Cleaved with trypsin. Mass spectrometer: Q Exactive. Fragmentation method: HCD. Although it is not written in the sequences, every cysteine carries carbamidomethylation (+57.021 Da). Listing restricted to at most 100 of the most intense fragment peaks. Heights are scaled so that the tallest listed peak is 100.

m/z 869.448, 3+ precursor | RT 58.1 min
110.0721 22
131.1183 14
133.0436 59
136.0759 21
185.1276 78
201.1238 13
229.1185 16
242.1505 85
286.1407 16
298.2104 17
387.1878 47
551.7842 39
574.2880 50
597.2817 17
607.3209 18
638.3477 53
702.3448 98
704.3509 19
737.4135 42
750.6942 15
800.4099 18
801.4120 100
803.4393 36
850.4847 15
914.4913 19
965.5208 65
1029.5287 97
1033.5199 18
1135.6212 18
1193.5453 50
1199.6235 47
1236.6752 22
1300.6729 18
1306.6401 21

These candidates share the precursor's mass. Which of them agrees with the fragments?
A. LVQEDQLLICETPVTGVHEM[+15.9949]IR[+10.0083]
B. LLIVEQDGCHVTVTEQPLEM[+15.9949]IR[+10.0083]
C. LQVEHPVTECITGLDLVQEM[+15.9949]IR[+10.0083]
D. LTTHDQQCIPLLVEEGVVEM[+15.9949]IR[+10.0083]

C, which is LQVEHPVTECITGLDLVQEM[+15.9949]IR[+10.0083].

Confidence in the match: confident
Assigned peaks: imm H 110.0721 | imm C(cam) 133.0436 | y1 185.1276 | internal VT 201.1238 | internal VE 229.1185 | b2 242.1505 | internal GLD 286.1407 | y2 298.2104 | internal TGLD 387.1878 | y4 574.2880 | b10++ 597.2817 | b5 607.3209 | y5-CH4SO 638.3477 | y5 702.3448 | b12++ 704.3509 | y6-CH4SO 737.4135 | y6 801.4120 | b7 803.4393 | y7 914.4913 | y8-CH4SO 965.5208 | y8 1029.5287 | b9 1033.5199 | b10 1193.5453 | y10 1199.6235 | y11-CH4SO 1236.6752 | y11 1300.6729 | b11 1306.6401